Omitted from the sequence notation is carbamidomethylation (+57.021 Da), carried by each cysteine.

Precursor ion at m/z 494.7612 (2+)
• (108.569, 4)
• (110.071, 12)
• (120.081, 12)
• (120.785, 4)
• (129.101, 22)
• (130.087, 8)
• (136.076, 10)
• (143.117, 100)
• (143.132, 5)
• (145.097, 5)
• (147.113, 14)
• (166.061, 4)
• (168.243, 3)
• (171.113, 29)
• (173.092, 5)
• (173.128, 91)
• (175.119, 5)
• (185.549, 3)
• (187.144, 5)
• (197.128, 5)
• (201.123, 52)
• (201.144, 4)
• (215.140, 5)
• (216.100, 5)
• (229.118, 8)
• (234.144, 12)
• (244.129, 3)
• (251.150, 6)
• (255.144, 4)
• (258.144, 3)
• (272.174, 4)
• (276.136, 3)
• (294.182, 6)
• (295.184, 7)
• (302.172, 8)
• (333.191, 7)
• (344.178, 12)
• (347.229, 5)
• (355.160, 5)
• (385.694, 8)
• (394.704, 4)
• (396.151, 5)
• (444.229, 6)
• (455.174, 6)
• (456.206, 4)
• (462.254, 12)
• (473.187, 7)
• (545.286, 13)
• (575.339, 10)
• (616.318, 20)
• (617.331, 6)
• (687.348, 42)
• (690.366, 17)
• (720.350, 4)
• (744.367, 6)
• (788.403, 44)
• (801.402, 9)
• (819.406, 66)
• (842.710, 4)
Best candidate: SITAALCPR
Conf.: 0.90
Theoretical neutral mass: 987.5172 Da; Matched intensity: 39%; Backbone bonds with an ion: 6 of 8; Order not fixed by the main ion series: S1-I2, L6-C7
Peak assignments:
173.128  a2
201.123  b2
788.403  y7
687.348  y6
616.318  y5
545.286  y4
344.178  y6^2
302.172  b3
385.694  y7-18^2
175.119  y1
394.704  y7^2
255.144  y2-17
272.174  y2
244.129  internal TAA

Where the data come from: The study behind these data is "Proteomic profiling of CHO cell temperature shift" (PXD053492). Biological source: Cricetulus griseus. Cells were lysed in RIPA buffer with sonication, then digested with trypsin by semi-automated SP3. Peptides were separated by nano C18 reversed-phase LC with a 150 min gradient and analysed by Orbitrap DDA (top 20 HCD) in positive mode. Recorded for this sample: strain: CHO-K1 (monoclonal antibody producing); material: cells; medium: SFM-II; treatment: 37 °C (no shift). The proteins underwent trypsin digestion. Instrument: Orbitrap Eclipse, HCD.